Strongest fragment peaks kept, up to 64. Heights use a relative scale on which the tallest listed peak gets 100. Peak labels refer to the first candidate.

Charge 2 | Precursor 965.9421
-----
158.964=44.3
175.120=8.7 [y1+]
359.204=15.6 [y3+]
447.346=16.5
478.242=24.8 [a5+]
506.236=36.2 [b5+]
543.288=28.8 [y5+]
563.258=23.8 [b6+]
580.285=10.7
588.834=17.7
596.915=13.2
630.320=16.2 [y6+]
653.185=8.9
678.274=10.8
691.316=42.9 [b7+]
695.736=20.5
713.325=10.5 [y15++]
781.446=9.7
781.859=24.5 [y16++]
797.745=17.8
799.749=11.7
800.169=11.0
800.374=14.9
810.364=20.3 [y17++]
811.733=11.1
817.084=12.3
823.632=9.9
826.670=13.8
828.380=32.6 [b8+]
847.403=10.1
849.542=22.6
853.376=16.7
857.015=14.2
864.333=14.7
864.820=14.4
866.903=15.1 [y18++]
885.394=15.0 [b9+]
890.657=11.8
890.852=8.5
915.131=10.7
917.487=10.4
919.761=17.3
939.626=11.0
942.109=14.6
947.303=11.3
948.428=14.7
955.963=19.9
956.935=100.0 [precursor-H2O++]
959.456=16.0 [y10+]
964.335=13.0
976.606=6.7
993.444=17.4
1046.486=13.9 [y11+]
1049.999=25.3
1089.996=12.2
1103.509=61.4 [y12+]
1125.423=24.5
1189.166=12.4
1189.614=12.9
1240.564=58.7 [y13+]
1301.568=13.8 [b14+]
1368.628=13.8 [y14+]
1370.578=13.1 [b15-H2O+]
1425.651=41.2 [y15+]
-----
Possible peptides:
1. [Gln->pyro-Glu]-QSLGHGQHGSGSGQSPSPSR 99%
Formula: C77H119N29O30; Precursor error: +1.0 ppm; Explained intensity: 52%; Cleavages seen: 13 of 19; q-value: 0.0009; Taxon: Homo sapiens; Precursor neutral mass: 1929.870 Da

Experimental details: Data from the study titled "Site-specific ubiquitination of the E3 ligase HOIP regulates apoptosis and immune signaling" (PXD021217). The material is from Homo sapiens. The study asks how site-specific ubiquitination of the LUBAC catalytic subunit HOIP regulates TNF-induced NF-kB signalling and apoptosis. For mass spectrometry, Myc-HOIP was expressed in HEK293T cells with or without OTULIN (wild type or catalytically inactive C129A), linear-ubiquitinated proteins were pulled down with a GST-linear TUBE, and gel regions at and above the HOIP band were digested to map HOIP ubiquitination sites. Linear TUBE pulldown from HEK293T lysates, SDS-PAGE with silver staining, HOIP band and above excised, in-gel trypsin digestion; nanoLC C18 1 h gradient on Q Exactive Plus, data-dependent top12 HCD. Enzymatic digestion was performed using trypsin. The technique used to fragment the peptides was HCD.